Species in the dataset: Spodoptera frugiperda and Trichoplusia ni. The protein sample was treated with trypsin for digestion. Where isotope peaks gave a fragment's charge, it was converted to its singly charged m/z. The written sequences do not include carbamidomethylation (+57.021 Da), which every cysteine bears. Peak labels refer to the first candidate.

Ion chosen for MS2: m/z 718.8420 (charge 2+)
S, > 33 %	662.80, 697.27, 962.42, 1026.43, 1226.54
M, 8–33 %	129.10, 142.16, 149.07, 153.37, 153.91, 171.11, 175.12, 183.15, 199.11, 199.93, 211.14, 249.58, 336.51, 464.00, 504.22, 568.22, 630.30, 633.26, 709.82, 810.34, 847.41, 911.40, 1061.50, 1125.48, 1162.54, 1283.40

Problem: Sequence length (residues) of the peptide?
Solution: It contains 12 residues.

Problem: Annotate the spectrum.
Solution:
568.22 → y(4)
697.27 → y(5) +E
810.34 → y(6) +I
911.40 → y(7) +T
1026.43 → y(8) +D
1125.48 → y(9) +V
1226.54 → y(10) +T
211.14 → b(2) +LP
129.10 → y(1)-H2O
504.22 → y(4)-CH4SO
962.42 → y(8)-CH4SO
1162.54 → y(10)-CH4SO
183.15 → a(2)
171.11 → int. PT-CO
199.11 → int. PT

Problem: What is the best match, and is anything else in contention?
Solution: LPTVDTIENCM(ox)K
ID confidence: firm, 99%

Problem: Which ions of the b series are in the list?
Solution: b2.

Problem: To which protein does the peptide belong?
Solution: Translocation protein SEC63 homolog (LOC113495460, A0A7E5VNY1, Trichoplusia ni), residues 358 to 369.